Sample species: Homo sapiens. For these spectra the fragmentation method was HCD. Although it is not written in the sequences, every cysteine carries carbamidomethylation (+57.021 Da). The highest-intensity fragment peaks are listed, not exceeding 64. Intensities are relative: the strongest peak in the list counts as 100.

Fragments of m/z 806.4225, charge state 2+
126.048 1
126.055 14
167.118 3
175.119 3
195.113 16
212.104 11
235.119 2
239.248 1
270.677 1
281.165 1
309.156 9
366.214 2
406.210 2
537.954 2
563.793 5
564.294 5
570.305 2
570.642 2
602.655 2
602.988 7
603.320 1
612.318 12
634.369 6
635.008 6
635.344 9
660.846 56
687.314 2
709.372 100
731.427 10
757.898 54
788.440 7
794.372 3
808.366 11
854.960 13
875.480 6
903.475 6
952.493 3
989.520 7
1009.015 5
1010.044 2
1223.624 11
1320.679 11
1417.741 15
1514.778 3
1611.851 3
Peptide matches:
#1 PPPPPHNSGPPPPPAR	near certain
Mods: none
Chemical formula: C74H110N22O19
Calculated monoisotopic mass: 1610.8318 Da
Intensity explained: 74%
Backbone bonds with an ion: 11 of 15
Source protein: Actin nucleation-promoting factor WASL (WASL, O00401)
Neutral mass: 1610.830 Da
Peak assignments:
ion	m/z
a(2)	167.118
y(1)	175.119
b(2)	195.113
int PH	235.119
y(11)(2+)	563.793
y(11)(2+) iso1	564.294
y(12)-H2O(2+)	603.320
y(12)(2+)	612.318
y(6)	634.369
y(13)(2+)	660.846
y(14)(2+)	709.372
y(7)	731.427
y(15)(2+)	757.898
y(8)	788.440
y(9)	875.480
y(10)	989.520
y(12)	1223.624
y(13)	1320.679
y(14)	1417.741
y(15)	1514.778
precursor	1611.851